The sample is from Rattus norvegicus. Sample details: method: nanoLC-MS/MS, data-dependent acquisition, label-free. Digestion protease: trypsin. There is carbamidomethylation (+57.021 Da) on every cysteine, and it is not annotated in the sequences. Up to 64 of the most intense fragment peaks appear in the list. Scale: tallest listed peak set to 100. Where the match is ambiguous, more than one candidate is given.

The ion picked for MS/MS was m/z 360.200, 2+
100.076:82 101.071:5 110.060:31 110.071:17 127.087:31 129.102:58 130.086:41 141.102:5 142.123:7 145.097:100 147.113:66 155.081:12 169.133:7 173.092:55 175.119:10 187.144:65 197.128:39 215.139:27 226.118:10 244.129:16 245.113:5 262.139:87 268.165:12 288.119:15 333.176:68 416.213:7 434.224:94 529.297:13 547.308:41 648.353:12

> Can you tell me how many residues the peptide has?
Its length is 7 residues.

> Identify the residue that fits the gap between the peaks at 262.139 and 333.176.
The observed gap, 71.037, agrees with the residue mass of alanine (A), 71.037.

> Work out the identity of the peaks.
y1-H2O	129.102
y1-NH3	130.086
a2	145.097
y1	147.113
b2-H2O	155.081
b2	173.092
int TL-CO	187.144
int TL-H2O	197.128
int TL	215.139
y2-H2O	244.129
y2-NH3	245.113
y2	262.139
b3-H2O	268.165
int TAD	288.119
y3	333.176
y4-H2O	416.213
y4	434.224
y5-H2O	529.297
y5	547.308
y6	648.353

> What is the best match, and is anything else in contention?
ATLTADK (high, 99%)

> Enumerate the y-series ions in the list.
y1, y2, y3, y4, y5 and y6.